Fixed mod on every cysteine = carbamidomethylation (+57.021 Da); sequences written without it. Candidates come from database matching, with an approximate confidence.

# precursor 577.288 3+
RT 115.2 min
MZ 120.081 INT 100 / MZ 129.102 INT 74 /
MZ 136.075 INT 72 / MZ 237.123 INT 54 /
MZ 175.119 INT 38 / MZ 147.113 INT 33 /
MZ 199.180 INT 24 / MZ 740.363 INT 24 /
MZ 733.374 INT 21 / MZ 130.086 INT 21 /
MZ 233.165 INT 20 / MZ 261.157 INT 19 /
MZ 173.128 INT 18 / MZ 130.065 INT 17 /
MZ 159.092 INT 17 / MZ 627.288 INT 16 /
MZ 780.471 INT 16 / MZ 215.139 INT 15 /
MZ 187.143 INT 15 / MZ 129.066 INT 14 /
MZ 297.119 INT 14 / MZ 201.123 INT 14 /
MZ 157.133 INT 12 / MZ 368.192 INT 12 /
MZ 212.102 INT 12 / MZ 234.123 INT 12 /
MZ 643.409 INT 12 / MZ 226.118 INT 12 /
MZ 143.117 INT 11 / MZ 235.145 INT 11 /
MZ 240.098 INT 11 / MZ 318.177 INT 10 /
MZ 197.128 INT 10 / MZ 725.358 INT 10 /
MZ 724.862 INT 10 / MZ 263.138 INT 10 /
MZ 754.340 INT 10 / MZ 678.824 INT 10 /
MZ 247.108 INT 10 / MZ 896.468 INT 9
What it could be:
1) TYSWDNAQVLLVGNK with a sodium ion in place of a proton (+21.982 Da); the site is not settled: 0.30
2) TYSWDNAQVILVGNK and a sodium ion in place of a proton (+21.982 Da), position not fixed by the fragments: 0.10
Observed mass: 1728.842 Da
Ion assignments, taking the likeliest candidate:
ion	m/z
y1-H2O	129.102
y1-NH3	130.086
Imm-Y	136.075
y1	147.113
Imm-W	159.092
a2	237.123
b2-H2O	247.108
y2	261.157
y3	318.177
y6	643.409
y13-NH3²⁺	724.862
y13-NH3²⁺ iso1	725.358
y13²⁺	733.374

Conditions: Biological source: Mus musculus. Sample details: material: whole brain; genotype: microglia-specific Grb2 knockout (Cx3cr1-Cre Grb2 fl/fl); health: hydrocephalus. Proteolysis was carried out with trypsin. Mass spectrometer: Q Exactive Plus. Fragmentation method: HCD.